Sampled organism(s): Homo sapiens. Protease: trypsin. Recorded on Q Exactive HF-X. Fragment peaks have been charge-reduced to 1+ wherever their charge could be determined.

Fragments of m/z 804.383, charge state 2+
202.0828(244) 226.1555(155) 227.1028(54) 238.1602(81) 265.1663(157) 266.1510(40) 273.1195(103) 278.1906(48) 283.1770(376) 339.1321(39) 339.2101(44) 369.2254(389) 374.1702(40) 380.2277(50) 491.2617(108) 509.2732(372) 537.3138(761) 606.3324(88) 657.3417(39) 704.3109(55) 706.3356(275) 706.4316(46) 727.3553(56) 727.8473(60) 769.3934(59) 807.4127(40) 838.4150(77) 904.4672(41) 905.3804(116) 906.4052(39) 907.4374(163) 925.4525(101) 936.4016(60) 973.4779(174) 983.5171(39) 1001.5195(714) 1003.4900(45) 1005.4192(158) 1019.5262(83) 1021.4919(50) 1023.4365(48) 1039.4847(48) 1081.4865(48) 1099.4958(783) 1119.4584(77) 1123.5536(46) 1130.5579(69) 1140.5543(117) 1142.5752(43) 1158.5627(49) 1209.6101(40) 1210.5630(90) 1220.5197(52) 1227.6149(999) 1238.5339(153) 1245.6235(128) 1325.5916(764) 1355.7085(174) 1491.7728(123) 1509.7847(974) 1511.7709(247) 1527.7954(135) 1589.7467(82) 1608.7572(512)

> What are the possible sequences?
GPKPEPPGSGS(ph)PAPPR, fairly high, 90% or GPKPEPPGS(ph)GSPAPPR, very low, 10%
Same sequence; the site is what is uncertain.

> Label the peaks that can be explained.
202.0828	internal GSG
226.1555	internal PK
227.1028	internal PE
265.1663	b3-H2O
266.1510	b3-NH3
283.1770	b3
369.2254	y3
380.2277	b4
491.2617	b5-H2O
509.2732	b5
537.3138	y5
606.3324	b6
704.3109	y6
727.3553	y14^2+
807.4127	y9-H3PO4
904.4672	b10
905.3804	y9
973.4779	b11-H3PO4
1001.5195	y11-H3PO4
1081.4865	y11-H2O
1099.4958	y11
1130.5579	y12-H3PO4
1227.6149	y13-H3PO4
1325.5916	y13
1355.7085	y14-H3PO4

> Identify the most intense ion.
m/z 1227.6149 is y13-H3PO4: the last 13 residues (PEPPGSGSPAPPR), charge 1+ after loss of phosphoric acid.

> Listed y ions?
y3, y5, y6, y9, y11, y13 and y14.